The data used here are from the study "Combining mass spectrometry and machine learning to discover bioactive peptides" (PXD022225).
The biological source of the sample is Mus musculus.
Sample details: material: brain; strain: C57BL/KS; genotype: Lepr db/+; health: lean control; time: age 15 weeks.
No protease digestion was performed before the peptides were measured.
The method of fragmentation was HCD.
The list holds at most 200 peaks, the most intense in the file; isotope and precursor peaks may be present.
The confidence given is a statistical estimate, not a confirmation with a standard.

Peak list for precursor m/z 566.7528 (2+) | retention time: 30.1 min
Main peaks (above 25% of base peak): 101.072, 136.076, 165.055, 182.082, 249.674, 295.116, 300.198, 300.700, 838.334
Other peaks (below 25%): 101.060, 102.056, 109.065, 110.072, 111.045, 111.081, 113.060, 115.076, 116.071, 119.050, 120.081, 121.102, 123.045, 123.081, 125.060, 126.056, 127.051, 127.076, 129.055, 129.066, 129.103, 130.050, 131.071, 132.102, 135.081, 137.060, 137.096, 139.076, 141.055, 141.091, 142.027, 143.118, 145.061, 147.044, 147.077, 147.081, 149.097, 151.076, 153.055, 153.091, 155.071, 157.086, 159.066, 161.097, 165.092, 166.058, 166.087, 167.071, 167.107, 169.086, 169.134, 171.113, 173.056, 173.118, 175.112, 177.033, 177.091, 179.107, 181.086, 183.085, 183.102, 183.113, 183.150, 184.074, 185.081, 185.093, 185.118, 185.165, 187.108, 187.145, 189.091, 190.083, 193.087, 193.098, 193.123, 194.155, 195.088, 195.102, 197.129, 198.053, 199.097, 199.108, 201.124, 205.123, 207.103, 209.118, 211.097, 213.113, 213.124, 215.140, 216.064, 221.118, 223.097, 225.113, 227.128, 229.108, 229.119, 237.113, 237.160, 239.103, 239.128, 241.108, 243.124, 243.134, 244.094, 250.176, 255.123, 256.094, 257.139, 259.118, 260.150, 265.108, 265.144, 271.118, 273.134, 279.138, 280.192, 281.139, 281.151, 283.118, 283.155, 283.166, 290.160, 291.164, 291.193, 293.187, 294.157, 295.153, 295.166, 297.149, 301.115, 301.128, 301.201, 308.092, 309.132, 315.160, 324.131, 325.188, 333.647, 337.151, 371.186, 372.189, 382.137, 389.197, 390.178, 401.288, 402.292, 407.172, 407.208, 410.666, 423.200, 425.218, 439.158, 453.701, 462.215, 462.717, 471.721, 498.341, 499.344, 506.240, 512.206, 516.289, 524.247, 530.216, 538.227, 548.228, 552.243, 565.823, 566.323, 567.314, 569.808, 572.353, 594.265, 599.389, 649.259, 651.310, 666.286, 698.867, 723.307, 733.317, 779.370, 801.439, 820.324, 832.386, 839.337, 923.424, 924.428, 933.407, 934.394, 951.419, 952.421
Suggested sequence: GDQVGHEDLY [secure]
Matched intensity: 25% | Cleavages seen: 7 of 9 | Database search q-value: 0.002 | Precursor neutral mass: 1131.491 Da
Assignments:
y1	182.082
y2	295.166
y6	733.317
y7	832.386
b2	173.056
b3	301.115
b6	594.265
b7	723.307
b8	838.334
b9	951.419
y8-H2O++	471.721
b8-H2O	820.324
b8-H2O++	410.666
b9-H2O	933.407
b9-NH3	934.394
a2	145.061
a9	923.424
internal VGH	294.157
internal GHE	324.131
internal HED	382.137
internal VGHE	423.200
internal GHED	439.158
Imm-Q	101.072
Imm-E	102.056
Imm-H	110.072
Imm-Y	136.076
y1 isotope	183.085
b8 isotope	839.337
a9 isotope	924.428
b9 isotope	952.421